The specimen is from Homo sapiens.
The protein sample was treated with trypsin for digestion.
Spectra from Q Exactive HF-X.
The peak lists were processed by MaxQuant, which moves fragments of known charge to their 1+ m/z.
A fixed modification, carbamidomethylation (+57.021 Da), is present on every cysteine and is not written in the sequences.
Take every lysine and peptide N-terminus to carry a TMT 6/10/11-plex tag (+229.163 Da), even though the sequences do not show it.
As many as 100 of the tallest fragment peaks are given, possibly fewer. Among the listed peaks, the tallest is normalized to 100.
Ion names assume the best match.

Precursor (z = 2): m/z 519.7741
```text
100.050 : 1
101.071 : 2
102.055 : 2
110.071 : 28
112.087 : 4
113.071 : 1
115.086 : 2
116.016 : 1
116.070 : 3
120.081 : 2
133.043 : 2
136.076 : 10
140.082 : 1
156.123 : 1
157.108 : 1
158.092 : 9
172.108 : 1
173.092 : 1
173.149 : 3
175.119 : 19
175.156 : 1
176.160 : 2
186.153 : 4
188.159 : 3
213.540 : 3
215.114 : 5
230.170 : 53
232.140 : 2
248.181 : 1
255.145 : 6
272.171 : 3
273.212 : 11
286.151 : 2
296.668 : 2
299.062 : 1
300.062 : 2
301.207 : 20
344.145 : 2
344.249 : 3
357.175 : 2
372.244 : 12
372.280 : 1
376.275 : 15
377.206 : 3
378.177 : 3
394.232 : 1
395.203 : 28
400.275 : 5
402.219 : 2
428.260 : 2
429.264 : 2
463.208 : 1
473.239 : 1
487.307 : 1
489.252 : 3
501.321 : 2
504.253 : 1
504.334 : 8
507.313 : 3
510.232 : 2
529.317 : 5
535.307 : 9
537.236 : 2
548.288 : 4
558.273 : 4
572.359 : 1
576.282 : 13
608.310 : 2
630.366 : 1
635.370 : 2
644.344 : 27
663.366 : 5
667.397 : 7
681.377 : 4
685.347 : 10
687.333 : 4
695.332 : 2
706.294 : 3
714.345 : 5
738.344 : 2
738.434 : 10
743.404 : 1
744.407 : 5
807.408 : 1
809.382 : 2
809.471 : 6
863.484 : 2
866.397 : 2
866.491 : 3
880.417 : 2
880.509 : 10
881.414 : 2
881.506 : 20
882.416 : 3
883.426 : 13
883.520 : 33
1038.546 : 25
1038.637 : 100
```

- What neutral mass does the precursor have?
  Evaluating 2 × (m/z − 1.00728) gives 1037.534 Da.

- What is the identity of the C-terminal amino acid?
  Arginine (R)

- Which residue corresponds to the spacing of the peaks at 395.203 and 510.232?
  It works out to 115.029, which fits aspartate (D) (residue mass 115.027).

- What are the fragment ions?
  102.06 -> imm. E | 112.09 -> imm. R-NH3 | 136.08 -> imm. Y | 157.11 -> y1-H2O | 158.09 -> y1-NH3 | 175.12 -> y1 | 215.11 -> y2-NH3 | 230.17 -> tag ion | 232.14 -> y2 | 273.21 -> a1 | 301.21 -> b1 | 344.15 -> internal-VED | 372.28 -> a2 | 378.18 -> y3-NH3 | 395.20 -> y3 | 400.28 -> b2 | 501.32 -> a3 | 510.23 -> y4 | 529.32 -> b3 | 644.34 -> b4 | 738.34 -> y6 | 807.41 -> b5 | 1038.55 -> prec

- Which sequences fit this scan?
    AVEDYGR 98%

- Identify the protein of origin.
  Spectrin beta chain, erythrocytic (SPTB, P11277), residues 1632 to 1638.

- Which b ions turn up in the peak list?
  b1, b2, b3, b4 and b5.

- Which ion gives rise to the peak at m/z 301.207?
  What appears at m/z 301.207 is b1, namely the first residue (A), charge 1+.

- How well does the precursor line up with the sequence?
  theoretical_mz=519.7745; error=-0.8 ppm.